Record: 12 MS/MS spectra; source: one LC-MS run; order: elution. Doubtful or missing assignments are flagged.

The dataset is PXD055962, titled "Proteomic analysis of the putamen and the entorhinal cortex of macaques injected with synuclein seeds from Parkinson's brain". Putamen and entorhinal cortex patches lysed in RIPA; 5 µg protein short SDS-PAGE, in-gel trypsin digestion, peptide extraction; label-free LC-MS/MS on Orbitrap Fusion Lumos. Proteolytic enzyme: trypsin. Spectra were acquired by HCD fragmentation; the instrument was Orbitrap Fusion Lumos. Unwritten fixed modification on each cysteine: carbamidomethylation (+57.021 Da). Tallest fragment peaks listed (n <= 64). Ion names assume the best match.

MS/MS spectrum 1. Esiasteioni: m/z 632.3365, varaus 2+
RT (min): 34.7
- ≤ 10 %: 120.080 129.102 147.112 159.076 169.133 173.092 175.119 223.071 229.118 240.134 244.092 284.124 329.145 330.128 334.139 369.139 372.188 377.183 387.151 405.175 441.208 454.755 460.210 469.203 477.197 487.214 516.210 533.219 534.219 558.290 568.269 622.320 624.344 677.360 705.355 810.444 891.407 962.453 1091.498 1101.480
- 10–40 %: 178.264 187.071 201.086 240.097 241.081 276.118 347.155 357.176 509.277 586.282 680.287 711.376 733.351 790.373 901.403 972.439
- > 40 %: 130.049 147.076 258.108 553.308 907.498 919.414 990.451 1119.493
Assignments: 175.119 = y_1 +R, 624.344 = y_6, 810.444 = y_8 +VS, 907.498 = y_9 +P, 229.118 = b_2 +LD, 357.176 = b_3 +Q, 509.277 = y_10-H2O^2, 622.320 = b_6-H2O
Best candidate: LDQPVSAPPSPR [high, 99%]
Share of listed intensity explained: 11%
Measured neutral mass: 1262.658 Da

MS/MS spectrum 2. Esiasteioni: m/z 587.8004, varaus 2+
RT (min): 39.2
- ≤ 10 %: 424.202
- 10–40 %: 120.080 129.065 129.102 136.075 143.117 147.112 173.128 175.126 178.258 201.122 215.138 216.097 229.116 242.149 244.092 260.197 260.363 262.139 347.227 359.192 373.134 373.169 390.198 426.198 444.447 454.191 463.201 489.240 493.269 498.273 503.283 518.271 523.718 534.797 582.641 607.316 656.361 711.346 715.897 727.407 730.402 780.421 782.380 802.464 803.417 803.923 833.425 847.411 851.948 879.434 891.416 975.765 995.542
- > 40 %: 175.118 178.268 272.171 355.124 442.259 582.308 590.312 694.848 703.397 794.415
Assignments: 147.112 = y_1 +K, 262.139 = y_2 +D, 390.198 = y_3 +Q, 503.283 = y_4 +L, 590.312 = y_5 +S, 703.397 = y_6 +L, 802.464 = y_7 +V, 373.134 = b_3 +EDQ, 129.102 = y_1-H2O, 373.169 = y_3-NH3, 355.124 = b_3-H2O, 454.191 = b_4-H2O
Best candidate: EDQVLSLQDK [high, 99%]
Share of listed intensity explained: 25%
Measured neutral mass: 1173.586 Da

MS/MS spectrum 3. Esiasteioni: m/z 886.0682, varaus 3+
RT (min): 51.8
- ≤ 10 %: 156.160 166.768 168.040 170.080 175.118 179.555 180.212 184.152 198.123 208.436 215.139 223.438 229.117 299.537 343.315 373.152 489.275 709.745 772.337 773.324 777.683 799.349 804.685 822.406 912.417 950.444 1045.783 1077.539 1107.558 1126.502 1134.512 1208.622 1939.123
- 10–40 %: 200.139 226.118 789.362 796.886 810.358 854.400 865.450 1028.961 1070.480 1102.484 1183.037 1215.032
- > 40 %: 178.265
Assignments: 175.118 = y_1 +R, 489.275 = y_4 +SLN, 865.450 = y_7 +QTF, 1077.539 = y_9 +PD, 796.886 = y_13^2, 854.400 = y_14^2 +D, 1028.961 = y_17^2 +SFD, 1102.484 = y_18^2 +M[Oxidation], 1215.032 = y_20^2 +PQ, 810.358 = y_20^3, 1070.480 = y_18-CH4SO^2, 1183.037 = y_20-CH4SO^2, 200.139 = a_2, 373.152 = int. PQM[Oxidation]
Best candidate: NIPQM[Oxidation]SFDDTEREPDQTFSLNR [fairly high, 90%]
Share of listed intensity explained: 45%
Measured neutral mass: 2655.183 Da

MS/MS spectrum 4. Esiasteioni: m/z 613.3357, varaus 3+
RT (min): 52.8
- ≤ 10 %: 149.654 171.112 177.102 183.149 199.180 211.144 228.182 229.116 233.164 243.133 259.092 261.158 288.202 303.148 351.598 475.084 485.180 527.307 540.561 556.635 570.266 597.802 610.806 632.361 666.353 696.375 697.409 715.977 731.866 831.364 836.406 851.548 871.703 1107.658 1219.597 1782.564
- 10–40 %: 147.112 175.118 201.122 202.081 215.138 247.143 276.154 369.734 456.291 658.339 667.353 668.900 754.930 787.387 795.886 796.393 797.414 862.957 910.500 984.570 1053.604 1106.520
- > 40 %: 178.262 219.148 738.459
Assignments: 175.118 = y_1 +R, 456.291 = y_4 +PLA, 738.459 = y_7 +PGK, 369.734 = y_7^2, 851.548 = y_8 +L, 1053.604 = y_10 +SD, 527.307 = y_10^2, 668.900 = y_13^2 +LGL, 697.409 = y_14^2 +G, 556.635 = y_16^3 +CN, 862.957 = y_17^2 +G, 171.112 = b_2 +LG, 485.180 = b_5-NH3, 731.866 = b_15-NH3^2, 303.148 = a_3
Best candidate: LGCNGLGLSDLPGKPLAR [high, 99%]
Share of listed intensity explained: 27%
Measured neutral mass: 1836.985 Da

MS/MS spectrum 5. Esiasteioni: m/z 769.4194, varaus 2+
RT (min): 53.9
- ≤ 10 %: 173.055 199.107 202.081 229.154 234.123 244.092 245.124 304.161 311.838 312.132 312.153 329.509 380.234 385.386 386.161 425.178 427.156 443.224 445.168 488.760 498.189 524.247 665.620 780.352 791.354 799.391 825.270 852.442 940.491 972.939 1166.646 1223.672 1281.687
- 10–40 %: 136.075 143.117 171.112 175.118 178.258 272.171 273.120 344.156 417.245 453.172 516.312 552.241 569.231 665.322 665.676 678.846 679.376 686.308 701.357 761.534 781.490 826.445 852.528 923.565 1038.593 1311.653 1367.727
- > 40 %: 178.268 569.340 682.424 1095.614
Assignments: 175.118 = y_1 +R, 272.171 = y_2 +P, 569.340 = y_5 +PSL, 682.424 = y_6 +L, 781.490 = y_7 +V, 852.528 = y_8 +A, 923.565 = y_9 +A, 1038.593 = y_10 +D, 1095.614 = y_11 +G, 1166.646 = y_12 +A, 1223.672 = y_13 +G, 1367.727 = y_15 +SG, 171.112 = b_2 +AV, 443.224 = b_6, 686.308 = b_9 +GDA, 143.117 = a_2, 173.055 = int. GD, 202.081 = int. SGG, 244.092 = int. AGD, 273.120 = int. SGGA
Best candidate: AVSGGAGDAAVLPSLPR [high, 99%]
Share of listed intensity explained: 48%
Measured neutral mass: 1536.824 Da
Likely interfering peptide: ADEHVIDQGDDGDNFYVIER, charge 3, m/z 769.68; its peaks: 304.161 = y_2, 417.245 = y_3, 453.172 = b_4, 516.312 = y_4, 552.241 = b_5, 665.322 = b_6, 679.376 = y_5, 780.352 = b_7, 826.445 = y_6, 940.491 = y_7

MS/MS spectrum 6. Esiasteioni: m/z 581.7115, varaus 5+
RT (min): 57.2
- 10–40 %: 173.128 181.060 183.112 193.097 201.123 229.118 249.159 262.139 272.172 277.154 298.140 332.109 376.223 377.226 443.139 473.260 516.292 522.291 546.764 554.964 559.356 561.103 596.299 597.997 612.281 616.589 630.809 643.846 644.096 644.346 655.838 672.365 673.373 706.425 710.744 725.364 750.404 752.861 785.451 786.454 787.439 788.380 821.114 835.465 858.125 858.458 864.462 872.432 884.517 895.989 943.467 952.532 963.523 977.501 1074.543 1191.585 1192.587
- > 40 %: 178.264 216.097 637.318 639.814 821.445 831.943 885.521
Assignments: 1074.543 = y_9, 655.838 = y_11^2 +HV, 831.943 = y_15^2, 554.964 = y_15^3, 895.989 = y_16^2 +K, 952.532 = y_17^2 +L, 710.744 = y_19^3 +LI, 787.439 = y_21^3 +DD, 821.114 = y_22^3 +T, 216.097 = b_2 +SQ, 298.140 = b_3-NH3, 821.445 = y_22^3 13C
Best candidate: SQVETDDLILKPGVVHVIDIDRGEEK [fairly high, 90%]
Share of listed intensity explained: 25%
Measured neutral mass: 2903.521 Da
Likely interfering peptide: IYVISLAEPR, charge 2, m/z 580.84; its peaks: 272.172 = y_2, 277.154 = b_2, 376.223 = b_3, 672.365 = y_6, 785.451 = y_7, 884.517 = y_8

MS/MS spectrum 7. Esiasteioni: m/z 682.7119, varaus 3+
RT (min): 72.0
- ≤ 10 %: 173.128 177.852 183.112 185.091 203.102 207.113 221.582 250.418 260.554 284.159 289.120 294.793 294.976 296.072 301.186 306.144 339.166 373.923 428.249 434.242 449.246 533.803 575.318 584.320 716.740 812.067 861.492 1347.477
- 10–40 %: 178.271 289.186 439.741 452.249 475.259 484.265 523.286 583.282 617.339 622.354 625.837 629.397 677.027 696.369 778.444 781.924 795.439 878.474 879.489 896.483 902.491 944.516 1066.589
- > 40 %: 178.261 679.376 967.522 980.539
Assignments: 289.186 = y_3 +AAK, 452.249 = y_4 +Y, 523.286 = y_5 +A, 622.354 = y_6 +V, 679.376 = y_7 +G, 778.444 = y_8 +V, 879.489 = y_9 +T, 980.539 = y_10 +T, 583.282 = b_5, 696.369 = b_6 +L, 795.439 = b_7 +V, 896.483 = b_8 +T, 967.522 = b_9 +A, 484.265 = b_9^2, 1066.589 = b_10 +V, 533.803 = b_10^2, 584.320 = b_11^2 +T, 434.242 = y_4-H2O, 617.339 = y_13-H2O^2, 878.474 = b_8-H2O, 439.741 = b_8-H2O^2, 475.259 = b_9-H2O^2, 575.318 = b_11-H2O^2, 625.837 = b_12-H2O^2, 185.091 = int. TT-H2O, 203.102 = int. TT, 306.144 = int. AYA
Best candidate: KGFSYLVTAVTTVGVAYAAK [high, 99%]
Share of listed intensity explained: 62%
Measured neutral mass: 2045.114 Da

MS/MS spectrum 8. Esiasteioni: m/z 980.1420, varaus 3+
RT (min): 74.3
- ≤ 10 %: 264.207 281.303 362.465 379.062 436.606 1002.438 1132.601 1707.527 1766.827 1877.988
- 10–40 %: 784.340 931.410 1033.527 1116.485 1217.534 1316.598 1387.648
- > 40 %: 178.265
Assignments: 784.340 = y_6, 931.410 = y_7 +F, 1002.438 = y_8 +A, 1116.485 = y_9 +N, 1217.534 = y_10 +T, 1316.598 = y_11 +V, 1387.648 = y_12 +A, 1033.527 = b_9, 1132.601 = b_10 +V
Best candidate: LTPHIDNLEVANSFAVTNAFCSQFSR [fairly high, 90%]
Share of listed intensity explained: 45%
Measured neutral mass: 2937.404 Da

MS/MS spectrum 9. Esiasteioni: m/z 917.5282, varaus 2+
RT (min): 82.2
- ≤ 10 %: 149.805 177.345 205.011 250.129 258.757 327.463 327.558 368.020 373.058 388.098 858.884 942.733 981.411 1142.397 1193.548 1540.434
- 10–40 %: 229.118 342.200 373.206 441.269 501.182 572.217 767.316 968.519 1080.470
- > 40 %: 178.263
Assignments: 968.519 = y_9, 229.118 = b_2 +DI, 342.200 = b_3 +I, 441.269 = b_4 +V
Best candidate: DIIVIVNVPPAISMPQK [fairly high, 90%]
Share of listed intensity explained: 22%
Measured neutral mass: 1833.042 Da

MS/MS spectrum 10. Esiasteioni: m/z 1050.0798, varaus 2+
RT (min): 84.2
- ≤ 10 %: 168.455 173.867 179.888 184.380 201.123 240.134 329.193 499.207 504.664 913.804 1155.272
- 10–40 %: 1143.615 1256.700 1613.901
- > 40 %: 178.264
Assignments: 329.193 = y_3 +PGR, 1143.615 = y_11, 1256.700 = y_12 +L, 1613.901 = y_15 +PFL, 201.123 = a_2
Best candidate: DLEKPFLLPVEGVFSVPGR [low, 60%]; or another sequence or form [low, 40%]
Measured neutral mass: 2098.145 Da

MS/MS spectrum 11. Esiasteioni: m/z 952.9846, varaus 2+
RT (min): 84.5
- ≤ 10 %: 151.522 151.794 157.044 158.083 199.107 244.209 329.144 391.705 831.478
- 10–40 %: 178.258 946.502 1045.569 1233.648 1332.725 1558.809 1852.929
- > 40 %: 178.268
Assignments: 831.478 = y_7, 946.502 = y_8 +D, 1045.569 = y_9 +V, 1233.648 = y_11 +ST, 1332.725 = y_12 +V, 1558.809 = y_14 +PE, 329.144 = b_4-H2O
Best candidate: TGSTPEVSTVDAMLDLIR [fairly high, 90%]
Share of listed intensity explained: 38%
Measured neutral mass: 1903.955 Da

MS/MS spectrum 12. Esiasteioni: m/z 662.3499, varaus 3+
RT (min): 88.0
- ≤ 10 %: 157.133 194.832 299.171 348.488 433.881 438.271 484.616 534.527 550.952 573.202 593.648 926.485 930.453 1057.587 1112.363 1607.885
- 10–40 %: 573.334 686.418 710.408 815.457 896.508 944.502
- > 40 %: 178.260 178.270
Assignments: 573.334 = y_5, 686.418 = y_6 +L, 815.457 = y_7 +E, 944.502 = y_8 +E, 1057.587 = y_9 +I, 299.171 = b_3 +ALN, 926.485 = y_8-H2O, 157.133 = a_2
Best candidate: ALNALCDGLIEELNQALK [fairly high, 90%]
Share of listed intensity explained: 26%
Measured neutral mass: 1984.028 Da